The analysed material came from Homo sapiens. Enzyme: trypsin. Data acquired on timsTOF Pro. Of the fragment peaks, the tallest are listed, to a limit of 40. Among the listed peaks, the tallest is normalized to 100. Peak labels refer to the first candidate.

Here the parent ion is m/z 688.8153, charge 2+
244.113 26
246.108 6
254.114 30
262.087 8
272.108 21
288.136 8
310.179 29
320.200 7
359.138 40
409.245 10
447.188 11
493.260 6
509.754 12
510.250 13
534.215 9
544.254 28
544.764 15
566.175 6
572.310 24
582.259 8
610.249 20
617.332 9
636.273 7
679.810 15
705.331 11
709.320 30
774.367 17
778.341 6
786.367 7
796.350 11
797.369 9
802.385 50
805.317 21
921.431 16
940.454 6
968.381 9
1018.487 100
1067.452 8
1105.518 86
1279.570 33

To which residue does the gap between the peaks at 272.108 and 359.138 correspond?
A residue mass of 87.032, that of serine (S), matches the observed gap of 87.030.

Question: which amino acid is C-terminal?
Lysine [K].

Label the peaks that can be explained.
244.113 [a2] | 262.087 [C[+71.0371]S internal] | 272.108 [b2] | 310.179 [y2] | 359.138 [b3] | 409.245 [y3] | 447.188 [PFSD internal] | 509.754 [y8^2+] | 544.254 [y9-18^2+] | 572.310 [y4] | 610.249 [PFSDY internal] | 679.810 [prec-18^2+] | 709.320 [PFSDYV internal] | 774.367 [y6] | 805.317 [b7] | 921.431 [y7] | 968.381 [b8] | 1018.487 [y8] | 1067.452 [b9] | 1105.518 [y9] | 1279.570 [y10]

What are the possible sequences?
PC[+71.0371]SPFSDYVYK, 0.99

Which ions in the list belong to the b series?
b2, b3, b7, b8 and b9.